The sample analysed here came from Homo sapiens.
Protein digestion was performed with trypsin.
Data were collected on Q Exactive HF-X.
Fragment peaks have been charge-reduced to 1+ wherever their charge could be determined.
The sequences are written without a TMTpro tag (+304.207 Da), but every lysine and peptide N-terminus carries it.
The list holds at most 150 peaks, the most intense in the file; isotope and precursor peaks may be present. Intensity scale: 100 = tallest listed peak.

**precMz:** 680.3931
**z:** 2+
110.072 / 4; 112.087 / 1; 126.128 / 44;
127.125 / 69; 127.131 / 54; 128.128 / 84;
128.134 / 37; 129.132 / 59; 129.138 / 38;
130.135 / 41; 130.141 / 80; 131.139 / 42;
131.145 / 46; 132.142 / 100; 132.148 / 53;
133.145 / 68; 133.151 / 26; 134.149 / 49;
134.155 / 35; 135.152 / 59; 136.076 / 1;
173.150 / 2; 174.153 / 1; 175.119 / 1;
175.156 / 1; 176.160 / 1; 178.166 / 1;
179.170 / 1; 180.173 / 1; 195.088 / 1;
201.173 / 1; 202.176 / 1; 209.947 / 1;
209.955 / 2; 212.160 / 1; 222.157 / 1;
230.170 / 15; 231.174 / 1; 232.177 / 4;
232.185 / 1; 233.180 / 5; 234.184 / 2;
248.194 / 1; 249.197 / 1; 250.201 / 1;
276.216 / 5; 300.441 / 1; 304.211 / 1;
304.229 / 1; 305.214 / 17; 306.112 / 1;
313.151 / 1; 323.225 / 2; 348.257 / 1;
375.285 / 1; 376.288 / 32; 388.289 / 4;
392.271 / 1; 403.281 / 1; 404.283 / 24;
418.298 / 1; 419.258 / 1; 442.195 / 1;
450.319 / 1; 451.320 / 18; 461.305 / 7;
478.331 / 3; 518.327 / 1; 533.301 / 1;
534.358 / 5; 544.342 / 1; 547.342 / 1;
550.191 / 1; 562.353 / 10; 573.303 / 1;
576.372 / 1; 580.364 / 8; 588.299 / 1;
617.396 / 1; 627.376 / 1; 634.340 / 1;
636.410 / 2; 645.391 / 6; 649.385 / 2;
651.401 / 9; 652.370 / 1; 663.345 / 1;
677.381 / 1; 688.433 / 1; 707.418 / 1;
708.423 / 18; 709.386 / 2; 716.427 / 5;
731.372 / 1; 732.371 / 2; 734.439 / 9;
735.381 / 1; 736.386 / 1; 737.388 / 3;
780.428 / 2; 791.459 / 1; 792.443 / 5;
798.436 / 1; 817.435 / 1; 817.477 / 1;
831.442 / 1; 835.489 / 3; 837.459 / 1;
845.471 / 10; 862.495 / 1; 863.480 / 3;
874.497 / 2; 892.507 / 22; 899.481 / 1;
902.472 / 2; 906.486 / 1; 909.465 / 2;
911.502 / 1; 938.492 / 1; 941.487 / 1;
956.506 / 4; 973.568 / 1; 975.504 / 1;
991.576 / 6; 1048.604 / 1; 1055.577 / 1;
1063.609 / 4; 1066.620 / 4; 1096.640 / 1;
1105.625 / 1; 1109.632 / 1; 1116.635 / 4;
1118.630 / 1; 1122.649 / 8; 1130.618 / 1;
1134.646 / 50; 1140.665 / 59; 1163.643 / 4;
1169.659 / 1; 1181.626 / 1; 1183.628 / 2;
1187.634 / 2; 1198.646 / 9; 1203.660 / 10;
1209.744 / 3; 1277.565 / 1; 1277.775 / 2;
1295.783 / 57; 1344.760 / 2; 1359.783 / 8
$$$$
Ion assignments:
| m/z | ion |
|---|---|
| 126.128 | tag reporter |
| 127.125 | tag reporter |
| 127.131 | tag reporter |
| 128.128 | tag reporter |
| 128.134 | tag reporter |
| 129.132 | tag reporter |
| 129.138 | tag reporter |
| 130.135 | tag reporter |
| 130.141 | tag reporter |
| 131.139 | tag reporter |
| 131.145 | tag reporter |
| 132.142 | tag reporter |
| 132.148 | tag reporter |
| 133.145 | tag reporter |
| 133.151 | tag reporter |
| 134.149 | tag reporter |
| 134.155 | tag reporter |
| 135.152 | tag reporter |
| 305.214 | cleaved tag |
| 306.112 | int(GTM[Oxidation]) |
| 376.288 | a1 |
| 404.283 | b1 |
| 451.320 | y1 |
| 461.305 | b2 |
| 534.358 | a3 |
| 544.342 | b3-18 |
| 562.353 | b3 |
| 580.364 | y2 |
| 645.391 | b4-64 |
| 651.401 | y3 |
| 709.386 | b4 |
| 716.427 | b5-64 |
| 734.439 | y4-64 |
| 780.428 | b5 |
| 798.436 | y4 |
| 835.489 | y5-64 |
| 845.471 | b6-64 |
| 892.507 | y6-64 |
| 899.481 | y5 |
| 909.465 | b6 |
| 938.492 | y6-18 |
| 956.506 | y6 |
| 1359.783 | precursor |
What it could be: {"VGTM[Oxidation]AEK": "very strong"}
Molecular formula: C46[13C]14H104N10[15N]4O18S
Share of listed intensity explained: 77%
Bonds covered: 6 of 6